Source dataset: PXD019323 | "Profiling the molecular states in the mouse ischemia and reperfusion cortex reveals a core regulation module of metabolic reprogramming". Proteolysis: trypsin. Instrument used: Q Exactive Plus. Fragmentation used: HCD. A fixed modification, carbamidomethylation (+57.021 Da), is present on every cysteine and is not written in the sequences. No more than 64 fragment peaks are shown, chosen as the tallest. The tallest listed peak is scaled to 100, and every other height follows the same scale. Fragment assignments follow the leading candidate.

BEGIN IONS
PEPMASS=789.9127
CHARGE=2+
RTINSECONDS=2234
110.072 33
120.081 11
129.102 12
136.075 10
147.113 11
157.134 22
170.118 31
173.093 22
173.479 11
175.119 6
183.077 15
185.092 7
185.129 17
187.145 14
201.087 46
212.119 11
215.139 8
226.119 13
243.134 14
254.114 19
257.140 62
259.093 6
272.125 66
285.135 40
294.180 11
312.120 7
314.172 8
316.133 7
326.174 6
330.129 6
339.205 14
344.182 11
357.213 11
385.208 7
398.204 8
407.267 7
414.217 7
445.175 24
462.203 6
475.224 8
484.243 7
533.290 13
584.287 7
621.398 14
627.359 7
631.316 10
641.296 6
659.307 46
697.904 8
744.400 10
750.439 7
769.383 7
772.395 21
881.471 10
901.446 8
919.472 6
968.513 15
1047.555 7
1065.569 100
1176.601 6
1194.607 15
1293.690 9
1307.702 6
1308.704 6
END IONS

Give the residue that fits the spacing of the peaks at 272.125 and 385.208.
Observed 113.083, residue mass 113.084, matched to leucine or isoleucine (L/I).

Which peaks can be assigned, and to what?
147.113 y1 | 294.180 y2 | 407.267 y3 | 621.398 y4 | 750.439 y5 | 968.513 y7 | 1065.569 y8 | 533.290 y8^2+ | 1194.607 y9 | 1307.702 y10 | 201.087 b2 | 272.125 b3 | 385.208 b4 | 129.102 y1-H2O | 1047.555 y8-H2O | 1176.601 y9-H2O | 183.077 b2-H2O | 254.114 b3-H2O | 173.093 a2 | 357.213 a4 | 157.134 int AL-CO | 185.092 int PS | 185.129 int AL | 215.139 int LE-CO | 243.134 int LE | 314.172 int ALE | 316.133 int PSM | 326.174 int EK(hib)-H2O | 344.182 int EK(hib) | 445.175 int EPSM | 475.224 int MEK(hib) | 659.307 int PSMEK(hib) | 772.395 int PSMEK(hib)I | 120.081 imm(F) | 1308.704 y10 M+1

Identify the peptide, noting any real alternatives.
EAALEPSMEK(hib)IFK
Conf.: 90%